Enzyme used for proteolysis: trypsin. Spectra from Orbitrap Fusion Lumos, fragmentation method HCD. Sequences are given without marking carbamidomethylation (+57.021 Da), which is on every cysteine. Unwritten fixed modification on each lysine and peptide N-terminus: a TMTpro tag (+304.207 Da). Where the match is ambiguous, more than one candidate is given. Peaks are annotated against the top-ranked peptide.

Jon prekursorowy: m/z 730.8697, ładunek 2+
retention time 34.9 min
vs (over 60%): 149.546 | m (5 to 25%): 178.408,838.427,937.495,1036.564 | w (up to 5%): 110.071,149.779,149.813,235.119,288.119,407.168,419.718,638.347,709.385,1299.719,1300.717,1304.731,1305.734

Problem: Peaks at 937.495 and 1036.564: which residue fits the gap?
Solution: The gap is 99.069, which matches valine (V), residue mass 99.068.

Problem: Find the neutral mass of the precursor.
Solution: The m/z less the proton mass (1.00728), all multiplied by 2, is 1459.725 Da.

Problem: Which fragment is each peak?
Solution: 110.07 [imm(H)]; 288.12 [y3]; 407.17 [y4-H2O]; 638.35 [b3]; 709.39 [b4]; 838.43 [b5]; 937.50 [b6]; 1036.56 [b7]

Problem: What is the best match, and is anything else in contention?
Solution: DFAAEVVHPGD [confident, 99%]

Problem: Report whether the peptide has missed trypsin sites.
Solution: No missed sites.